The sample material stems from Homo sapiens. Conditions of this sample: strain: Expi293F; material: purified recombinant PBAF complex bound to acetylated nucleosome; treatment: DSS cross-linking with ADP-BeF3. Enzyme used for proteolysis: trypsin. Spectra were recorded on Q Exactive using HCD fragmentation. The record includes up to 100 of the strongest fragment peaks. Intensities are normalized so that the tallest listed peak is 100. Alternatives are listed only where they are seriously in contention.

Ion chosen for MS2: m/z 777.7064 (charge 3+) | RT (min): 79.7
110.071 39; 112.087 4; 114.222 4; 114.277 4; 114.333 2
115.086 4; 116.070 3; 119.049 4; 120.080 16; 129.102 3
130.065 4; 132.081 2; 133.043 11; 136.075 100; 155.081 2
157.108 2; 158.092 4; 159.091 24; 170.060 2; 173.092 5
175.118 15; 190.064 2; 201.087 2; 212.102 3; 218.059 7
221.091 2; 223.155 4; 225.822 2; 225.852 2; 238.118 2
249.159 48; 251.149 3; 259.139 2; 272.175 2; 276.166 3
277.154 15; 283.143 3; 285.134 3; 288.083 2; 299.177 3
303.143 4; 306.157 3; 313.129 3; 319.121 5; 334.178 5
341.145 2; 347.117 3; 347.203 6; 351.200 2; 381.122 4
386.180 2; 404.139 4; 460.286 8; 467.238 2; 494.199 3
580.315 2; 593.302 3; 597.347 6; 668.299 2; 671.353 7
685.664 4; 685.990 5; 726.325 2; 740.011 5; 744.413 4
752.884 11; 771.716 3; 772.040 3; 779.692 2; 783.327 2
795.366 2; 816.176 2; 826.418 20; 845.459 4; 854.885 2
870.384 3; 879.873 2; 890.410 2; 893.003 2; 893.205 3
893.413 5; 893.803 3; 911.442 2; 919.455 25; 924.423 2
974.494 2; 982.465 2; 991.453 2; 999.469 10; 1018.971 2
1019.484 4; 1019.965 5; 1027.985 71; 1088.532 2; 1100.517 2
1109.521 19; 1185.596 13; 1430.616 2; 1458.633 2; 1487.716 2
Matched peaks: 175.118 -> y1 +R, 276.166 -> y2 +T, 347.203 -> y3 +A, 460.286 -> y4 +L, 597.347 -> y5 +H, 299.177 -> y5^2, 744.413 -> y6 +F, 845.459 -> y7 +T, 974.494 -> y8 +E, 1185.596 -> y10 +PN, 593.302 -> y10^2, 671.353 -> y11^2 +R, 752.884 -> y12^2 +Y, 826.418 -> y13^2 +F, 919.455 -> y14^2 +W, 999.469 -> y15^2 +C(cam), 1027.985 -> y16^2 +G, 1109.521 -> y17^2 +Y, 740.011 -> y17^3, 277.154 -> b2 +LY, 334.178 -> b3 +G, 494.199 -> b4 +C(cam), 157.108 -> y1-18, 158.092 -> y1-17, 580.315 -> y5-17, 1018.971 -> y16-18^2, 1100.517 -> y17-18^2, 1019.965 -> b16-17^2, 249.159 -> a2, 772.040 -> precursor-17^3, 155.081 -> internal-AT-18, 173.092 -> internal-AT, 190.064 -> internal-GC(cam)-28, 212.102 -> internal-PN, 218.059 -> internal-GC(cam), 221.091 -> internal-YG, 223.155 -> internal-HL-28, 251.149 -> internal-HL, 285.134 -> internal-FH, 319.121 -> internal-C(cam)W-28, 341.145 -> internal-PNE, 347.117 -> internal-C(cam)W, 381.122 -> internal-YGC(cam), 386.180 -> internal-TFH, 404.139 -> internal-GC(cam)W, 467.238 -> internal-FYR, 110.071 -> Imm-H, 112.087 -> Imm-R-17, 120.080 -> Imm-F, 133.043 -> Imm-C(cam), 136.075 -> Imm-Y, 159.091 -> Imm-W
Shortlist:
1) LYGC(cam)WFYRPNETFHLATR, probability 99%
Error: -3.5 ppm
Intensity explained: 82%
Protein: Protein polybromo-1 (PBRM1, Q86U86)
Taxon: Homo sapiens
Termini: one end was not made by the enzyme